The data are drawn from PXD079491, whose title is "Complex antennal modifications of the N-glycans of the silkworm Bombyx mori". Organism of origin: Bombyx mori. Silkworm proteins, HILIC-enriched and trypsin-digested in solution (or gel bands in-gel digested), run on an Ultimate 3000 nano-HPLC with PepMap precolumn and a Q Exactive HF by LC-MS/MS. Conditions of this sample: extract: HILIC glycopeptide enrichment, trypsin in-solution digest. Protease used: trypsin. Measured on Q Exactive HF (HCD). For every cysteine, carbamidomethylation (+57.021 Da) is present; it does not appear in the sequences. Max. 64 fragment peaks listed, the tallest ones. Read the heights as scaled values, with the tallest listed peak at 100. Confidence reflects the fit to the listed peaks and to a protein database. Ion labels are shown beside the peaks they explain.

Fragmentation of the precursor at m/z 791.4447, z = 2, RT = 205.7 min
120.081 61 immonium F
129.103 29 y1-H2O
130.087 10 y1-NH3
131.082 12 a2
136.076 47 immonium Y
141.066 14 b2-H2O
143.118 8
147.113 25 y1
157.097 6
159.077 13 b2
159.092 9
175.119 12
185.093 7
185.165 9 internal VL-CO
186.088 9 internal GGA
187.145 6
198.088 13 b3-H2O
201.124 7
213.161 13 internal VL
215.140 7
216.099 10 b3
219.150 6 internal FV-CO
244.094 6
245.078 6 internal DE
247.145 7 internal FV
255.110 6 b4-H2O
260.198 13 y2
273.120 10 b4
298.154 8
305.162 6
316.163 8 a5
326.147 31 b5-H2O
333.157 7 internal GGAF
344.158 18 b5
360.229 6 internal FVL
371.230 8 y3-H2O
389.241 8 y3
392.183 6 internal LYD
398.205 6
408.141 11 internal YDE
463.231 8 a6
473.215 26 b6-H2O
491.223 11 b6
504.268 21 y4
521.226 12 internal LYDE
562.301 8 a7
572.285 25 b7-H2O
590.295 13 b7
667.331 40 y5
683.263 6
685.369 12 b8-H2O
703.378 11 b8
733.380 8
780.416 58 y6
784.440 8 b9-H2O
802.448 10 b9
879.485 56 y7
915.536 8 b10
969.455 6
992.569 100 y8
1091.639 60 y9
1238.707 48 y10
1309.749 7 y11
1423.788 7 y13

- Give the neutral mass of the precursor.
  A neutral mass of 1580.875 Da follows from (m/z − 1.00728) × 2.

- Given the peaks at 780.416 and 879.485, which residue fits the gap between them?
  The peaks are 99.069 apart, matching valine (V) with residue mass 99.068.

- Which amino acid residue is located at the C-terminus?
  Lysine, written K.

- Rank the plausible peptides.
  GTGGAFVLVLYDEIK (confidence 99%)

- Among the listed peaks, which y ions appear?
  y1, y2, y3, y4, y5, y6, y7, y8, y9, y10, y11 and y13.